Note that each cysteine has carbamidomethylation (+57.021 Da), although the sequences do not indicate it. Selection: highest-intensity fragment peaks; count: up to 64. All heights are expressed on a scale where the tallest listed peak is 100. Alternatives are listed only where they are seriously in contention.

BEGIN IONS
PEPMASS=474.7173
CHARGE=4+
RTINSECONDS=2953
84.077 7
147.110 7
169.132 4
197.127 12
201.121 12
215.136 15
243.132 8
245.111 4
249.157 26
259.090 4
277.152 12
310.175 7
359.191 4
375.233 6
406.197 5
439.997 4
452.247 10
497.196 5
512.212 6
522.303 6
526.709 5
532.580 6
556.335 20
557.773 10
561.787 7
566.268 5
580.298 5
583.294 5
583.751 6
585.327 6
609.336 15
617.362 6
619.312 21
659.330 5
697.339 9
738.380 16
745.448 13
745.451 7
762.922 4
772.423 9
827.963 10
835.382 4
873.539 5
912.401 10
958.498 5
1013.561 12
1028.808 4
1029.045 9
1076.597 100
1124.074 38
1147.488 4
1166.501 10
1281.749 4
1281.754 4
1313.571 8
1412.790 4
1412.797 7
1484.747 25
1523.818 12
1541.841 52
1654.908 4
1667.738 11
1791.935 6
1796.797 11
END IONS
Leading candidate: VEDEKHDPTDFMAAYK
Estimated confidence: 0.90
Alternative assignments: -
Monoisotopic mass: 1894.8407 Da | Error: -0.3 ppm | Matched intensity: 13% | Bond coverage: 7 of 15 | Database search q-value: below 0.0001 | Taxon: Cuniculiplasma divulgatum | Measured neutral mass: 1894.840 Da | Order not shown by the fragments: D3-D10
Explained peaks: 147.110: y1 | 201.121: a2 | 310.175: y2 | 452.247: y4 | 566.268: y5-NH3 | 583.294: y5 | 583.751: b10²⁺ | 1166.501: b10 | 1313.571: b11 | 1667.738: y14 | 1796.797: y15

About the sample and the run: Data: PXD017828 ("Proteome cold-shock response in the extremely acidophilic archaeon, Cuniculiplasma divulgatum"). Taxon: Cuniculiplasma divulgatum. Experimental condition: strain: S5 (JCM 30642T); material: cells; medium: modified DSMZ medium 88. The digestion used trypsin.